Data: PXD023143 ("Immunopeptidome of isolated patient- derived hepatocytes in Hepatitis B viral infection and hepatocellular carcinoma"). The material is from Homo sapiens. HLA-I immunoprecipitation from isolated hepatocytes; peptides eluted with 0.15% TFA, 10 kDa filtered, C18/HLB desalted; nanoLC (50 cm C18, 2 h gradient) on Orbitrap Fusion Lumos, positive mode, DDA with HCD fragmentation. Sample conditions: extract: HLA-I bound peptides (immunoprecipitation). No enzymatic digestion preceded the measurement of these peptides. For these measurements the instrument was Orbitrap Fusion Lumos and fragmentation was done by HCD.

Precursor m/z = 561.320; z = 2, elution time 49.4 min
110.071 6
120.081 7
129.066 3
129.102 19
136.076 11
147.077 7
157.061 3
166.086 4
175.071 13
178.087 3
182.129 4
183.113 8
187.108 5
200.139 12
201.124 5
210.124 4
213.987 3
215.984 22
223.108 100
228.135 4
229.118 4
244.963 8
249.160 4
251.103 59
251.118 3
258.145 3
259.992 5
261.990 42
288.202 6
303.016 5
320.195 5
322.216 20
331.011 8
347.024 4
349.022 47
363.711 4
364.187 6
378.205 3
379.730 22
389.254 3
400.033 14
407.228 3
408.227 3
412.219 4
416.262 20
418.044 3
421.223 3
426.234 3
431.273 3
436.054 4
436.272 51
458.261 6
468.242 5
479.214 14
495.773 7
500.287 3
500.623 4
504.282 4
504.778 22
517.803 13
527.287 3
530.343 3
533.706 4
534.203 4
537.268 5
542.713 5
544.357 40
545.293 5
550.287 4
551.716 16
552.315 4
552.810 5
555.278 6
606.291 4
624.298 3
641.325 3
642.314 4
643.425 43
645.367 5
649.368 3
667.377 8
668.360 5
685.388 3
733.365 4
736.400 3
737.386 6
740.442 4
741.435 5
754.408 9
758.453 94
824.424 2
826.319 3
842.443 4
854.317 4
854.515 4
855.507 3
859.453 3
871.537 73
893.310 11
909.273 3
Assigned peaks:
* 136.08 = Y immonium
* 201.12 = internal LD-CO
* 223.11 = a2
* 229.12 = internal LD
* 251.10 = b2
* 288.20 = y2
* 322.22 = y5++
* 364.19 = b3
* 379.73 = y6++
* 416.26 = y3
* 436.27 = y7++
* 479.21 = b4
* 495.77 = b8++
* 517.80 = y8++
* 544.36 = y4
* 552.32 = precursor-H2O++
* 552.81 = precursor-NH3++
* 643.43 = y5
* 740.44 = y6-H2O
* 758.45 = y6
* 854.52 = y7-NH3
* 871.54 = y7
Sequence: SYLDVKQRL (99%)
Bond coverage: 8 of 8 | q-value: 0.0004 | Species: Homo sapiens | Observed mass: 1120.625 Da